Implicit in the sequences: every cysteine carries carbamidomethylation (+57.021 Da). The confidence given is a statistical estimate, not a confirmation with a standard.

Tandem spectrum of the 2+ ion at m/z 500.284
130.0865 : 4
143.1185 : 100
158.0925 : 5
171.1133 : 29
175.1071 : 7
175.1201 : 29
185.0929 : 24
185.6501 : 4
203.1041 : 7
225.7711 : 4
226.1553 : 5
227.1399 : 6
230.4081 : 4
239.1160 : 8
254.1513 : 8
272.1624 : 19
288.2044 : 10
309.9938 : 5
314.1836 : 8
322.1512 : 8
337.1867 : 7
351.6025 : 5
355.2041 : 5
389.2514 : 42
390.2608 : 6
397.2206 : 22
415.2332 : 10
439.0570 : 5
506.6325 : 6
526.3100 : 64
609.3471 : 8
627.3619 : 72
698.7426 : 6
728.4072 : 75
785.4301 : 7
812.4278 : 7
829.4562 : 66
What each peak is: y1 175.1201; y2 288.2044; y3 389.2514; y4 526.3100; y5 627.3619; y5 2+ 314.1836; y6 728.4072; y7 829.4562; y7 2+ 415.2332; b2 171.1133; b3 272.1624; y1-NH3 158.0925; y5-H2O 609.3471; y7-NH3 812.4278; b3-H2O 254.1513; b4-H2O 355.2041; a2 143.1185; int TT-CO 175.1071; int TT-H2O 185.0929; int TT 203.1041; int TH 239.1160
Proposed sequence: GLTTTHTLR
Confidence: 99%
Modified residues: none
Bond coverage: 7 of 8
Protein: EPM2A-interacting protein 1 (EPM2AIP1, Q7L775)
Position in protein: 243-251
Measured neutral mass: 998.553 Da
Order not fixed by the main ion series: G1-L2

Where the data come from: This one is from Homo sapiens. The method of fragmentation was HCD.